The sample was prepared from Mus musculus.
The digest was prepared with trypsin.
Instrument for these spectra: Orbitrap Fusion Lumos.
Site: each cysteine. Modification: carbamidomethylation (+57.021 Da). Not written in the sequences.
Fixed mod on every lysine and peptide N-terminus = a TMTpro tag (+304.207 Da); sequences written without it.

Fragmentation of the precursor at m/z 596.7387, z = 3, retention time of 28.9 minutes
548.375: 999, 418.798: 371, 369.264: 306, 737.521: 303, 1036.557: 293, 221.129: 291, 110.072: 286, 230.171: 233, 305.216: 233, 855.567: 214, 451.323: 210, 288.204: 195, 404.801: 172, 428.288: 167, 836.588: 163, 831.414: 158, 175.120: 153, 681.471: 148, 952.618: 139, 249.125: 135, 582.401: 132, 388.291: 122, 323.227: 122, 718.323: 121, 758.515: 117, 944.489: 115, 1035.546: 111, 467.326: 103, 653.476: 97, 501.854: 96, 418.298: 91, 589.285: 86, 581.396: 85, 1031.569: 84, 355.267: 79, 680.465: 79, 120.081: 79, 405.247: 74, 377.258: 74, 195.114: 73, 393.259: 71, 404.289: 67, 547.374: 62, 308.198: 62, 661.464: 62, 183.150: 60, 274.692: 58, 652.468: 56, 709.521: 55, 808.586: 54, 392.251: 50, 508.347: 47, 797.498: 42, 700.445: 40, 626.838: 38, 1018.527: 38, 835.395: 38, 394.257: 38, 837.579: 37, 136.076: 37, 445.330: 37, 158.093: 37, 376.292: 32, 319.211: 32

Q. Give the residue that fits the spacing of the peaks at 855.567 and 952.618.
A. Spacing 97.051 -> proline (P), residue mass 97.053.

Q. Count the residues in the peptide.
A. 8 residues.

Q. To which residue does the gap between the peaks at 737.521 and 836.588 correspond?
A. The gap comes to 99.067. The residue that fits is valine (V), residue mass 99.068.

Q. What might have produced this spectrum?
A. KVPPPIPK (0.99)

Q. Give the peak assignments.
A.
m/z 195.114: int. PP
m/z 274.692: y2^2+
m/z 305.216: tag ion
m/z 308.198: int. PPI
m/z 369.264: b1^2+
m/z 418.798: b2^2+
m/z 428.288: y5^2+
m/z 451.323: y1
m/z 467.326: b3^2+
m/z 548.375: y2
m/z 661.464: y3
m/z 709.521: a1
m/z 737.521: b1
m/z 758.515: y4
m/z 836.588: b2
m/z 855.567: y5
m/z 952.618: y6

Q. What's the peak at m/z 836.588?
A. The signal at m/z 836.588 is annotated b2: the first 2 residues (KV), charge 1+.

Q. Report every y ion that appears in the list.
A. y1, y2, y3, y4, y5 and y6.